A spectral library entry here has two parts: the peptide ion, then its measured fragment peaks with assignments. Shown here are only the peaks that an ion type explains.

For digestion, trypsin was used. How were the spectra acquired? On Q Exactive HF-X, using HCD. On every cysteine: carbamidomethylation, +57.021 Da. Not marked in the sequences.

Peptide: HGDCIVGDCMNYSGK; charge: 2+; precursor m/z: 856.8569
110.073 100 (H immonium)
129.104 27 (y1-H2O)
136.077 21 (Y immonium)
147.115 21 (y1)
186.125 10 (y2-H2O)
195.090 66 (b2)
204.137 40 (y2)
291.170 65 (y3)
292.106 13 (b3-H2O)
310.119 33 (b3)
333.090 13 (int(GDC))
454.237 32 (y4)
470.152 24 (b4)
555.240 25 (a5)
568.279 21 (y5)
583.239 60 (b5)
654.313 12 (a6)
682.306 75 (b6)
711.775 11 (b12++)
847.855 37 (prec-H2O++)
848.344 34 (prec-NH3++)
854.362 33 (b8)
859.355 30 (y7)
1014.386 19 (b9)
1031.406 72 (y9)
1130.476 50 (y10)
1145.422 14 (b10)
1243.566 12 (y11)
1259.469 27 (b11)
1403.609 13 (y12)
1422.556 16 (b12)
1518.627 19 (y13)
1575.639 28 (y14)
Confidence in the match: 99%

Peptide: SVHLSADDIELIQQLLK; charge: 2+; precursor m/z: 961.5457
101.073 8 (Q immonium)
110.073 30 (H immonium)
129.104 7 (y1-H2O)
147.115 11 (y1)
215.142 8 (int(IE-CO))
223.159 9 (int(HL-CO))
242.153 7 (int(IQ))
243.136 9 (int(IE))
251.153 21 (int(HL))
257.128 6 (int(QQ))
260.200 9 (y2)
306.160 21 (b3-H2O)
324.170 100 (b3)
373.286 8 (y3)
409.263 7 (a4)
437.256 36 (b4)
501.346 8 (y4)
524.293 17 (b5)
577.315 10 (b6-H2O)
612.373 6 (y5-NH3)
629.408 16 (y5)
710.362 6 (b7)
742.496 9 (y6)
825.386 10 (b8)
859.493 6 (y15-H2O++)
868.494 54 (y15++)
938.470 9 (b9)
952.536 8 (prec-H2O++)
984.619 9 (y8)
1067.520 10 (b10)
1097.709 9 (y9)
1180.594 12 (b11)
1212.735 8 (y10)
1293.693 9 (b12)
1327.761 13 (y11)
1398.804 16 (y12)
1485.839 48 (y13)
1598.920 22 (y14)
Confidence in the match: 99%